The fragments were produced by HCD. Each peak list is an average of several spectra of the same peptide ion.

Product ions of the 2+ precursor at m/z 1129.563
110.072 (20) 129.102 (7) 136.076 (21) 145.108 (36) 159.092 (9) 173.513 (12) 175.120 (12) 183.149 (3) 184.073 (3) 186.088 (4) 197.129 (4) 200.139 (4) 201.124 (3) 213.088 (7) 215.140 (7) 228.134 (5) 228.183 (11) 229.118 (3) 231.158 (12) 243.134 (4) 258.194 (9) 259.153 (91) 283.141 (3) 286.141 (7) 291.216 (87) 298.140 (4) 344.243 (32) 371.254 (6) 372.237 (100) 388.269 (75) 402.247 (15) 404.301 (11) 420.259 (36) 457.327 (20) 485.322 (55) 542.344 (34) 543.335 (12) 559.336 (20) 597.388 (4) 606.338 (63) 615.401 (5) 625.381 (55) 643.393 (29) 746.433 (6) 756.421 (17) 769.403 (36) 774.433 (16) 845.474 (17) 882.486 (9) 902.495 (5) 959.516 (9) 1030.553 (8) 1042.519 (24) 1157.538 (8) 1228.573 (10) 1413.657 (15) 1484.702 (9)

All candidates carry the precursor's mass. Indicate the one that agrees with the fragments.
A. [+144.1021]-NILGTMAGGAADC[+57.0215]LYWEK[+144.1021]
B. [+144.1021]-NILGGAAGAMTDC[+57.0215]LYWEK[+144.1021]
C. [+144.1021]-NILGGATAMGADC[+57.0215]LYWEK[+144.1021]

A, sequence [+144.1021]-NILGTMAGGAADC[+57.0215]LYWEK[+144.1021]. Ion types: b and y; matched: 20 for A, 11 for B and 13 for C.

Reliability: 0.99
Fragment assignments: 291.216 is y1+; 420.259 is y2+; 606.338 is y3+; 769.403 is y4+; 882.486 is y5+; 1042.519 is y6+; 1157.538 is y7+; 1228.573 is y8+; 1413.657 is y11+; 1484.702 is y12+; 259.153 is b1+; 372.237 is b2+; 485.322 is b3+; 542.344 is b4+; 643.393 is b5+; 774.433 is b6+; 845.474 is b7+; 902.495 is b8+; 959.516 is b9+; 1030.553 is b10+; 402.247 is y2-H2O+; 625.381 is b5-H2O+; 756.421 is b6-H2O+; 231.158 is a1+; 344.243 is a2+; 457.327 is a3+; 615.401 is a5+; 746.433 is a6+; 186.088 is int(AGG); 136.076 is imm. Y; 159.092 is imm. W; 145.108 is whole tag